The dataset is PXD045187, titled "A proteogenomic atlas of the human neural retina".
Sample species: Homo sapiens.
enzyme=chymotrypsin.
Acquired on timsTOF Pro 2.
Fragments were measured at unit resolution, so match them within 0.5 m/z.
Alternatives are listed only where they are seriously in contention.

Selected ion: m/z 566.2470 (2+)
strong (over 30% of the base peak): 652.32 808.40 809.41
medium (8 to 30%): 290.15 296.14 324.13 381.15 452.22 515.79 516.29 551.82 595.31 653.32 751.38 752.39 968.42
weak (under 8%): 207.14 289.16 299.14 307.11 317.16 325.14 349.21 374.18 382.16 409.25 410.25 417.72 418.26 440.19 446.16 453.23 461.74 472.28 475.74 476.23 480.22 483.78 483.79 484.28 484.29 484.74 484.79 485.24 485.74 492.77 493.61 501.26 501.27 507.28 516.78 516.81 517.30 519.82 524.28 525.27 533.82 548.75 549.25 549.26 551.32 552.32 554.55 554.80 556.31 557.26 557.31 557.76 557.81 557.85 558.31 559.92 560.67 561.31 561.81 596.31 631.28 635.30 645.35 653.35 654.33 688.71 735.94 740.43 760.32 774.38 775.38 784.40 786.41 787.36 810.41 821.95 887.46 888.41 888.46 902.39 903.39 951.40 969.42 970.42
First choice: YC[Carbamidomethyl]GVGADRAY
Match confidence: 0.99
Other contenders: none close
Monoisotopic mass: 1130.4815 Da | Source protein: Glutamine synthetase (GLUL, P15104) | Residues: 162-171 | Order not fixed by the main ion series: R8-Y10
Ions assigned:
296.14: a(2)
324.13: b(2)
381.15: b(3)
382.16: b(3) 13C
409.25: y(3)
452.22: a(4)
480.22: b(4)
507.28: y(4)-NH3
524.28: y(4)
525.27: y(4) 13C
595.31: y(5)
596.31: y(5) 13C
652.32: y(6)
653.32: y(6) 13C
751.38: y(7)
752.39: y(7) 13C
808.40: y(8)
809.41: y(8) 13C
951.40: y(9)-NH3
968.42: y(9)
969.42: y(9) 13C